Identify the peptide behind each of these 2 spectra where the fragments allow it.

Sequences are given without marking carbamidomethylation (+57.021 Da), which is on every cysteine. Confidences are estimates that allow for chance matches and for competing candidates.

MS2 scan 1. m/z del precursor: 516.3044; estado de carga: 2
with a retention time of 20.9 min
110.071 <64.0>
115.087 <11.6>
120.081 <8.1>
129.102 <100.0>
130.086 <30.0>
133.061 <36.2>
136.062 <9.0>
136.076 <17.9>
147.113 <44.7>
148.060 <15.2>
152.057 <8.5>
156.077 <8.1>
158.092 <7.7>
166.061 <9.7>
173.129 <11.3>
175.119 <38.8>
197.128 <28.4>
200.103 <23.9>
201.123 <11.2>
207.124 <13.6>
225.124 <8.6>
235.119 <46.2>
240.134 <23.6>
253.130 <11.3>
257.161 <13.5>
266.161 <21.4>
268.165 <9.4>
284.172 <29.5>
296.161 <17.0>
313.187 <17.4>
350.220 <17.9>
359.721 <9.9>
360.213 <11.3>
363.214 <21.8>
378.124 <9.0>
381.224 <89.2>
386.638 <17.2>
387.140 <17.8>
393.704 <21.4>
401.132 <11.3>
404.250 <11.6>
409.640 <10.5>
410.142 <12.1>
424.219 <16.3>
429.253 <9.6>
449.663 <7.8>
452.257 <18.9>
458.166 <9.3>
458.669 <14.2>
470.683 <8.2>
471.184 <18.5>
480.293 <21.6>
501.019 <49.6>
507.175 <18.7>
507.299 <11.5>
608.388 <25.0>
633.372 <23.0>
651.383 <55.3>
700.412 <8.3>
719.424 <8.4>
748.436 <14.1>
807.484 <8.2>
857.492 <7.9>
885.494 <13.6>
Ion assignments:
y1 +K	147.11
y2 +H	284.17
y3 +P	381.22
y4 +V	480.29
y5 +K	608.39
y7 +AQ	807.48
y7 2+	404.25
b2 +(pyro)-QL	225.12
b3 +A	296.16
b4 +Q	424.22
b6 +KV	651.38
b7 +P	748.44
b8 +H	885.49
y1-H2O	129.10
y1-NH3	130.09
y2-H2O	266.16
y3-H2O	363.21
y6-NH3	719.42
y6-NH3 2+	360.21
b6-H2O	633.37
a2	197.13
a3	268.17
p-H2O 2+	507.30
AQ internal	200.10
PH-CO internal	207.12
PH internal	235.12
QK internal	257.16
LAQ internal	313.19
imm(H)	110.07
Putative peptide: (pyro)-QLAQKVPHK (prob. 0.99)

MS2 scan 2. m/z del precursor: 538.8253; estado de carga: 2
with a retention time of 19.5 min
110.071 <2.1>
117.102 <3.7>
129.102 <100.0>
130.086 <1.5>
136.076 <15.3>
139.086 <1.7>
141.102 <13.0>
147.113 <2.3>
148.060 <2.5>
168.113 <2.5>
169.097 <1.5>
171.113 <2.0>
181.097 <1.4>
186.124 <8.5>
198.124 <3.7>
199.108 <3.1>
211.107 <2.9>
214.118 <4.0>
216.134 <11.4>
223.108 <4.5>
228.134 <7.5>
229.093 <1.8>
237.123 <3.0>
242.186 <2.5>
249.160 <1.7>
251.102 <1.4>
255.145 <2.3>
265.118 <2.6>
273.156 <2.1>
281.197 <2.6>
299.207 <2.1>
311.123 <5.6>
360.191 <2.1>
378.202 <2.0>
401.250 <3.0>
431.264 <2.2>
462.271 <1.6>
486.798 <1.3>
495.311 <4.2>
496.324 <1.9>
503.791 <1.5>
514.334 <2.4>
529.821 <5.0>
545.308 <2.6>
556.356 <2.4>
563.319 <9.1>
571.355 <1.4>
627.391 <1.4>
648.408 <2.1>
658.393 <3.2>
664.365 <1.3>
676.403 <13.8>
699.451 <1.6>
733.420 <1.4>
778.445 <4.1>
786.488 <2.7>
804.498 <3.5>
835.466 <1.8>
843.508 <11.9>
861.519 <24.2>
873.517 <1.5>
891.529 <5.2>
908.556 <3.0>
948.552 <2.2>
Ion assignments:
y1 +K	147.11
y7	778.45
y8 +L	891.53
y9 +G	948.55
b2 +KG	186.12
b3 +L	299.21
b8	873.52
y1-H2O	129.10
y1-NH3	130.09
b2-H2O	168.11
b2-NH3	169.10
b3-H2O	281.20
p-H2O 2+	529.82
Putative peptide: KGLGKELFGK (prob. 0.40); or KGGLKELFGK (prob. 0.25)

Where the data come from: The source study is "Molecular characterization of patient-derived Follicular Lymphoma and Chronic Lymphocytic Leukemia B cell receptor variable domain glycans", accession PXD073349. This one is from Homo sapiens. The study characterises N-glycans occupying variable domain glycosylation sites of B cell receptors from patient-derived follicular lymphoma tumours, with chronic lymphocytic leukemia B cell clones as comparators. Immunoglobulins (IgG and IgM BCRs) were separated on gels and bands were digested and analysed by glycopeptide LC-MS; molecular dynamics relates glycan processing to site accessibility. Protease for the digest: trypsin. Instrument | Orbitrap Exploris 480.